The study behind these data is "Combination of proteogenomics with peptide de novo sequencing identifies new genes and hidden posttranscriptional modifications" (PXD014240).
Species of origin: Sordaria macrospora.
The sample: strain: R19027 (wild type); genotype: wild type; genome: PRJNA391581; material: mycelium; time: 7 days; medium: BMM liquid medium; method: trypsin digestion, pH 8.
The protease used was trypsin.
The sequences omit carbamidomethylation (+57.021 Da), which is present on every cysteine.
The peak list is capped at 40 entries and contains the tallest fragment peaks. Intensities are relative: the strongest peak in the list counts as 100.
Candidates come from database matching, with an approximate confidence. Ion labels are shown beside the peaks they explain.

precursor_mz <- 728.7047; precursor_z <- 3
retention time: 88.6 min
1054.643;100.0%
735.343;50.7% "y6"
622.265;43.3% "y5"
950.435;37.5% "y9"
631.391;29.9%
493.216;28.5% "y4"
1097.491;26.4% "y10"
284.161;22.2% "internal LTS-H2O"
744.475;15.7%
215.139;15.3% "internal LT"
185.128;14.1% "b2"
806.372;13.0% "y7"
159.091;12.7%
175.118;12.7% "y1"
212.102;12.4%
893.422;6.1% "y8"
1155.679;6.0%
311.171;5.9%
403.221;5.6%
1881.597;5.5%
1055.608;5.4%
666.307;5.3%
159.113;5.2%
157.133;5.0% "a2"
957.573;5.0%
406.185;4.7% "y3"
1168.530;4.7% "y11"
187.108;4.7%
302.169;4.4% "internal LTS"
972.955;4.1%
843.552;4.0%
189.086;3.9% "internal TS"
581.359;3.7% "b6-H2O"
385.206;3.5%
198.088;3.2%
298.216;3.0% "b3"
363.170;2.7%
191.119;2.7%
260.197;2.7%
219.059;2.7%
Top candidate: LALTSLSTAASAFGSALESCAR (confidence 0.99)
Molecular formula: C92H154N26O33S
Precursor error: +1.4 ppm
Share of listed intensity explained: 55%
Protein: IVY1 protein (SMACR_05470, A0A8S8ZIE2)
Species: Sordaria macrospora
Order taken from the database: L1-A2, T4-S11, C20-A21